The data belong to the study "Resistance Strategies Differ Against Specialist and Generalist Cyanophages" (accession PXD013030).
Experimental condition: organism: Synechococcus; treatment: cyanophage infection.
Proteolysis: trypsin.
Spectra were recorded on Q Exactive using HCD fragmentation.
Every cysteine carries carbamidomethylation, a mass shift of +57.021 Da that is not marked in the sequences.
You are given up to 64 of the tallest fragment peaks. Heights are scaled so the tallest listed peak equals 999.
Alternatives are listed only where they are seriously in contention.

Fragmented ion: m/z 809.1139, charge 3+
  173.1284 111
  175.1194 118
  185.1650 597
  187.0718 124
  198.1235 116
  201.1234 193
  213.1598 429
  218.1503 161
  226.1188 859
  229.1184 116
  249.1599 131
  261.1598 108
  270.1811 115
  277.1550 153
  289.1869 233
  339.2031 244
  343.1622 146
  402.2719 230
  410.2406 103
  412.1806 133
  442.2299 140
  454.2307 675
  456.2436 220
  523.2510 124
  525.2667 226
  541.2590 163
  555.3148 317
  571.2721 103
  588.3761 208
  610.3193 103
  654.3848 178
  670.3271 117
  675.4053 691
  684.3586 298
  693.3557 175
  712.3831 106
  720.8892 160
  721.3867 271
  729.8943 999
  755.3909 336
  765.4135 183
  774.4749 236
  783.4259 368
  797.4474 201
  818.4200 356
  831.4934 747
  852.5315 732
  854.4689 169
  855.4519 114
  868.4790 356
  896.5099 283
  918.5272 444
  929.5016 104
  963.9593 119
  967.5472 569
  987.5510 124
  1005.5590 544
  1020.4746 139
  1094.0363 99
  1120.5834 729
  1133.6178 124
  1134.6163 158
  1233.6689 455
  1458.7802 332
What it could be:
#1 LVAGDVVELAPQLDSSGVSSVLAAK (confident)
Share of listed intensity explained: 70%
Backbone bonds with an ion: 18 of 24
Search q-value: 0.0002
Neutral mass: 2424.320 Da
Stretches of unproven order: L1-V2, A3-D5, P11-Q12, S20-V21, A24-K25
What each peak is: a2 (185.1650) | internal PQ-CO (198.1235) | y2-NH3 (201.1234) | b2 (213.1598) | y2 (218.1503) | internal PQ (226.1188) | internal VE (229.1184) | y3 (289.1869) | internal PQL (339.2031) | internal VAGD (343.1622) | y4 (402.2719) | internal LAPQ (410.2406) | internal PQLD (454.2307) | b5 (456.2436) | internal PQLDS (541.2590) | b6 (555.3148) | y6 (588.3761) | b7 (654.3848) | y7 (675.4053) | y15-H2O 2+ (720.8892) | y15-NH3 2+ (721.3867) | y15 2+ (729.8943) | y16 2+ (765.4135) | y8 (774.4749) | b8 (783.4259) | y9 (831.4934) | b9 (896.5099) | y10 (918.5272) | b10 (967.5472) | y11-H2O (987.5510) | y11 (1005.5590) | y12 (1120.5834) | y13 (1233.6689) | y15 (1458.7802)